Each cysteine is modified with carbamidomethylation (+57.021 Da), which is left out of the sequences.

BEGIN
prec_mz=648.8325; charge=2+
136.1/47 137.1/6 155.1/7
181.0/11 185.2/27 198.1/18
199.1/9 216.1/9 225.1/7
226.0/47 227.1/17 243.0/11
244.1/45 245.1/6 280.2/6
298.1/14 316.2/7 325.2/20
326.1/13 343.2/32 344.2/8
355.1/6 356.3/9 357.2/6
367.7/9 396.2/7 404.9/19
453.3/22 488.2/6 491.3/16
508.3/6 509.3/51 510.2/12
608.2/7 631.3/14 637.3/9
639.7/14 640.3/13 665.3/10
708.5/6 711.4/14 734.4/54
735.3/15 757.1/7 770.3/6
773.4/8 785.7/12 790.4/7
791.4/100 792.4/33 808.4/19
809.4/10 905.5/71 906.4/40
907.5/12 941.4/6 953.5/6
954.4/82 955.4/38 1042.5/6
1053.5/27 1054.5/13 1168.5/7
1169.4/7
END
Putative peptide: QDVYGPQPQVR[Label:13C(6)15N(4)] (confidence 0.99)
Modified residues: a heavy SILAC label on R11
Chemical formula: C50[13C]6H87N13[15N]4O18
Theoretical neutral mass: 1295.6498 Da
Precursor mass error: +0.5 ppm
Protein match: Catenin delta-1 (CTNND1, O60716)
Neutral mass: 1295.650 Da
Annotated peaks: 136.1 = Y immonium; 185.2 = y1; 216.1 = a2; 226.0 = b2-18; 244.1 = b2; 325.2 = b3-18; 343.2 = b3; 367.7 = y6^2; 396.2 = y7^2; 488.2 = b4-18; 491.3 = y4-18; 509.3 = y4; 510.2 = y4 isotope; 637.3 = y5; 639.7 = prec-18^2; 734.4 = y6; 735.3 = y6 isotope; 770.3 = b7-18; 773.4 = y7-18; 791.4 = y7; 792.4 = y7 isotope; 954.4 = y8; 955.4 = y8 isotope; 1053.5 = y9; 1054.5 = y9 isotope; 1168.5 = y10

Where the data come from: The sample originates from Homo sapiens. Instrument used: Orbitrap Fusion. MS2 resolution: low (0.5 m/z tolerance).